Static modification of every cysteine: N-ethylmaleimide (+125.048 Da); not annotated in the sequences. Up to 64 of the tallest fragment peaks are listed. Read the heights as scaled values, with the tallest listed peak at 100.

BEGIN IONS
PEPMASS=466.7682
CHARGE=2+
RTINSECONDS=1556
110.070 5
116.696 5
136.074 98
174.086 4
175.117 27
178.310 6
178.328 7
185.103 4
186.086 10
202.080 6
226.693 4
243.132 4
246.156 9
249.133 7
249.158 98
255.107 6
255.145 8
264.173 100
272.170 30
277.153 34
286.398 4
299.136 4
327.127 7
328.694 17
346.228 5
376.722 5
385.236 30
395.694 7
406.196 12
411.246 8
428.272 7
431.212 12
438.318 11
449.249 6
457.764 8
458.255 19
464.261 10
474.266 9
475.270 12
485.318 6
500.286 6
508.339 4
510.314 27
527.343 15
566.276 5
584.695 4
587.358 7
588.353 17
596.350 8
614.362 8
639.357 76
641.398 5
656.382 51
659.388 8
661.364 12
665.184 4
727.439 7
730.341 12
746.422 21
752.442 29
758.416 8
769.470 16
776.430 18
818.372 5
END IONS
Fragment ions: 136.07 = Imm-Y; 175.12 = y1; 243.13 = internal LE; 249.16 = a2; 255.15 = y2-NH3; 264.17 = y4^2; 272.17 = y2; 277.15 = b2; 328.69 = y5^2; 376.72 = y6-NH3^2; 385.24 = y6^2; 406.20 = b3; 411.25 = y3-NH3; 428.27 = y3; 457.76 = prec-H2O^2; 458.26 = prec-NH3^2; 510.31 = y4-NH3; 527.34 = y4; 639.36 = y5-NH3; 656.38 = y5; 661.36 = b5; 752.44 = y6-NH3; 758.42 = b6; 769.47 = y6
Best hit: YLEVRPR
Confidence in the match: 99%
Calculated mass: 931.5240 Da | Neutral mass: 931.522 Da

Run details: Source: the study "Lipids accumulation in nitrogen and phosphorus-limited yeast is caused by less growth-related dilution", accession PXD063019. Organisms in this study: Yarrowia lipolytica and Rhodotorula toruloides. Recorded for this sample: strain: IFO0880; material: cells; method: label-free data-dependent acquisition, Orbitrap Fusion Lumos. Proteins were subjected to digestion with trypsin. Spectra were acquired by HCD fragmentation.